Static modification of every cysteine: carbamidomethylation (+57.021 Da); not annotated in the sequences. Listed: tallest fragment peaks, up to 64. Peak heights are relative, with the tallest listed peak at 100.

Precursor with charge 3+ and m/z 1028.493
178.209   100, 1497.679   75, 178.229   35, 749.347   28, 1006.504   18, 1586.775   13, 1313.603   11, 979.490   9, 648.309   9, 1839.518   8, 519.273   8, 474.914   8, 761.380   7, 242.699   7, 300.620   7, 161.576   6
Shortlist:
1. GK(gg)DYFLTISGNYLPSCFGTSLEALCR (0.60)
Observed mass: 3082.457 Da
Ions assigned: 519.273 y4; 648.309 y5; 1006.504 y9; 1313.603 y11; 1497.679 y13; 749.347 y13++; 1586.775 b13

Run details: The sample was obtained from Homo sapiens. Experimental condition: strain: HEK293T; material: cells; genotype: mysterin RING finger mutant (H4014N) overexpression; extract: K-ε-GG ubiquitin remnant peptide enrichment. Protease used: trypsin. Instrument used: Orbitrap Fusion Lumos. Fragmentation used: HCD.